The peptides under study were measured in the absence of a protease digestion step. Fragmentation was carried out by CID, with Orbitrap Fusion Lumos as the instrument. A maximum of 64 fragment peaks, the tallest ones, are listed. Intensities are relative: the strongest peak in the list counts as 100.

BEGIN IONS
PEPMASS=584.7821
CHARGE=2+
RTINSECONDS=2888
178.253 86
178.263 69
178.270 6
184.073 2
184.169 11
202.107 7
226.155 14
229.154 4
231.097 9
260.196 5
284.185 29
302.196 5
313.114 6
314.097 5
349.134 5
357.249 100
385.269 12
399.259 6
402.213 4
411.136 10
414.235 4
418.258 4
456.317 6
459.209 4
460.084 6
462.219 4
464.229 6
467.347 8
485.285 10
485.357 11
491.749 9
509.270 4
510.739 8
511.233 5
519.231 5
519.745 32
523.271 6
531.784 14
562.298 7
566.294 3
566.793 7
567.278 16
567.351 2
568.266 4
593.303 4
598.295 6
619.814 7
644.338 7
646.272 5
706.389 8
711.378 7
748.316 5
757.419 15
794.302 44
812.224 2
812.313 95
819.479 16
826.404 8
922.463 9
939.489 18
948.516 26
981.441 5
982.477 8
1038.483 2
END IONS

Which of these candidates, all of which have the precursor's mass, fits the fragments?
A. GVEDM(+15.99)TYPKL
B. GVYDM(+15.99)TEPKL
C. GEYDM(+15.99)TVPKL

Candidate C. The matched b and y ions number 4 for A, 4 for B and 6 for C.

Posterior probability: 0.99
Ion assignments: y2 at 260.196; y3 at 357.249; y4 at 456.317; y8^2 at 491.749; b7 at 812.313; b9^2 at 519.231; b7-CH4SO at 748.316; b7-H2O at 794.302